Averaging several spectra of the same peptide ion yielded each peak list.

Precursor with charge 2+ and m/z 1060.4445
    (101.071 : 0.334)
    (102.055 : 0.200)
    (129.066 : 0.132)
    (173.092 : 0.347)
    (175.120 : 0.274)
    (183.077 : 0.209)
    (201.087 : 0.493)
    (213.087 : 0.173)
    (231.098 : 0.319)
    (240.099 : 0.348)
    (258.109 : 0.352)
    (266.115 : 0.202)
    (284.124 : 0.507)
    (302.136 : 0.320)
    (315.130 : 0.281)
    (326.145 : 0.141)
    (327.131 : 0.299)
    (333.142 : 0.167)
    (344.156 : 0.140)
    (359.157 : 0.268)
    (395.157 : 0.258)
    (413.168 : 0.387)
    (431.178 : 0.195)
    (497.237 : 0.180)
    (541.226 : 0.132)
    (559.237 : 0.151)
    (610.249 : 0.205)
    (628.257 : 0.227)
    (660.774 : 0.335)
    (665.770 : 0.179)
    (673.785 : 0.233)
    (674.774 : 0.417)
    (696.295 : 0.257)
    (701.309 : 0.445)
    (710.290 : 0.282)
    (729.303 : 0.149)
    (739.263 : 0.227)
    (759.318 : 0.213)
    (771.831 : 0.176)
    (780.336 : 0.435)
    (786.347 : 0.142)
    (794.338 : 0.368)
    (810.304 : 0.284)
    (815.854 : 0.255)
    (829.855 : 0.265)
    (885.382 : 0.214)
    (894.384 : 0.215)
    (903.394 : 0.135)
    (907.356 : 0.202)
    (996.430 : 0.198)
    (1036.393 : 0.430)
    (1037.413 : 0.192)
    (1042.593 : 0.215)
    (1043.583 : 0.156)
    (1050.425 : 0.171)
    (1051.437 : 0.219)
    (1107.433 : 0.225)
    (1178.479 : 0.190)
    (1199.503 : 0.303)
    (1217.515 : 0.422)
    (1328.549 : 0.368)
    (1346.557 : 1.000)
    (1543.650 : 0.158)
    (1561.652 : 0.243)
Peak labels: 333.142 (y3), 739.263 (y7), 810.304 (y8), 1036.393 (y10), 1107.433 (y11), 1178.479 (y12), 1346.557 (y14), 1561.652 (y16), 201.087 (b2), 302.136 (b3), 431.178 (b4), 559.237 (b5), 315.130 (y3-H2O), 1328.549 (y14-H2O), 1543.650 (y16-H2O), 183.077 (b2-H2O), 284.124 (b3-H2O), 413.168 (b4-H2O), 541.226 (b5-H2O), 628.257 (b6-H2O), 996.430 (b10-NH3), 102.055 (a1), 173.092 (a2), 1051.437 (parent-H2O^2), 213.087 (int. TE-H2O), 231.098 (int. TE), 240.099 (int. EQ-H2O), 258.109 (int. EQ), 326.145 (int. QSQ-H2O), 344.156 (int. QSQ), 359.157 (int. TEQ), 101.071 (Q immonium), 1037.413 (y10+i)
Peptide: EATEQSQPAAAPEAPAAEQGE, carrying a potassium ion in place of a proton (+37.956 Da) at an undetermined site, high

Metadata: Taxon: Escherichia coli. The technique used to fragment the peptides was HCD.